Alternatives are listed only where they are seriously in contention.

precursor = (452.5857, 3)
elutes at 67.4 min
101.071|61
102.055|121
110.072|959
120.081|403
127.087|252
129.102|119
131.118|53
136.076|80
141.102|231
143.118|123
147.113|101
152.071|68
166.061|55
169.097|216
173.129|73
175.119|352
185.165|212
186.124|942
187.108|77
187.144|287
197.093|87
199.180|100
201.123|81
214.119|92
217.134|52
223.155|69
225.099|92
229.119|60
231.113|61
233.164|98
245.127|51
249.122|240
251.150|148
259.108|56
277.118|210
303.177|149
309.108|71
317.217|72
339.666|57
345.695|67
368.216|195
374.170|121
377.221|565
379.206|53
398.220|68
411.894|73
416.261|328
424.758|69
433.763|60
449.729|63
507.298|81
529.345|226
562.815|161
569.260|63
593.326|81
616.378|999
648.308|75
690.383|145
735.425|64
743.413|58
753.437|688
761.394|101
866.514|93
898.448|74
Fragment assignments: y1 +R (175.119); y2 +Q (303.177); y3 +L (416.261); y4 +L (529.345); y5 +S (616.378); y6 +H (753.437); y6^2 (377.221); y7 +I (866.514); y7^2 (433.763); y8^2 +F (507.298); b2 +NV (214.119); y6-18 (735.425); y6-18^2 (368.216); y7-18^2 (424.758); y9-18^2 (562.815); b2-17 (197.093); a2 (186.124); internal-SL-28 (173.129); internal-SL (201.123); internal-IH-28 (223.155); internal-HS (225.099); internal-VE (229.119); internal-EF-28 (249.122); internal-IH (251.150); internal-EF-18 (259.108); internal-EF (277.118); internal-FIH (398.220); Q immonium (101.071); E immonium (102.055); H immonium (110.072); F immonium (120.081)
Suggested sequence: NVEFIHSLLQR
Reliability: 99%
Other candidates: none
Modifications: none
Formula: C61H98N18O17
Error: -0.3 ppm
Cleavages seen: 9 of 10
Organism: Homo sapiens

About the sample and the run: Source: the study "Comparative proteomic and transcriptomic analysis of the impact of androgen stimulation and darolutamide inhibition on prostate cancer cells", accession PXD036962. The biological source of the sample is Homo sapiens. Recorded for this sample: strain: VCaP; material: prostate cancer cell line. The digest was prepared with trypsin. Acquired on Q Exactive Plus with HCD.